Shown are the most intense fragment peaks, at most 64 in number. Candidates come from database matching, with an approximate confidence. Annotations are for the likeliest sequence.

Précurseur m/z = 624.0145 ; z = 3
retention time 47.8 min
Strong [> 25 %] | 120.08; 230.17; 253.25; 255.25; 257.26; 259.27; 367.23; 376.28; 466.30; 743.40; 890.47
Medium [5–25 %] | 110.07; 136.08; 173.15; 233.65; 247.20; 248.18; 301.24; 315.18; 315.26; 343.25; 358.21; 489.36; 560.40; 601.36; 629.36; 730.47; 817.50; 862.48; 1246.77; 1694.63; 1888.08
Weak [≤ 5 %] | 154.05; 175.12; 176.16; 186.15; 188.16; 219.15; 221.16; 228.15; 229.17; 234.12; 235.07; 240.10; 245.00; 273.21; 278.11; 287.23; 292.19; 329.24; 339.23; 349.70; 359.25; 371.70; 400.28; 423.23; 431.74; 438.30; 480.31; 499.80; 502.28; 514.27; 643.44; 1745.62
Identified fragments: H immonium 110.07, F immonium 120.08, Y immonium 136.08, whole tag 230.17, b(2)++ 233.65, internal-SM[+15.9949] 235.07, internal-YN 278.11, b(3)++ 315.18, a(1) 339.23, y(1)-NH3 359.25, b(1) 367.23, y(1) 376.28, a(2) 438.30, b(2) 466.30, y(2) 489.36, y(3) 560.40, a(3) 601.36, b(3) 629.36, y(4)-CH4SO 643.44, y(5)-CH4SO 730.47, b(4) 743.40, y(6)-CH4SO 817.50, a(5) 862.48, b(5) 890.47
Rank 1: [+229.1629]-HVYNFVSSM[+15.9949]ALK[+229.1629] [0.99]
PTMs: a TMT 6/10/11-plex tag on the N-terminus, oxidation on M9 and a TMT 6/10/11-plex tag on K12; Molecular formula: C80[13C]8H138N18[15N]2O22S; Error: -0.4 ppm; Matched intensity: 55%; Bond coverage: 8 of 11; Measured neutral mass: 1869.022 Da; Residues the ladder does not order: V6-M9

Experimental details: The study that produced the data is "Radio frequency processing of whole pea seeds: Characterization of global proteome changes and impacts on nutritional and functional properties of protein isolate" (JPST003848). The sample is from Lathyrus oleraceus subsp. oleraceus. Recorded for this sample: material: seed protein isolate. The digestion used trypsin. The measurements were made on Q Exactive.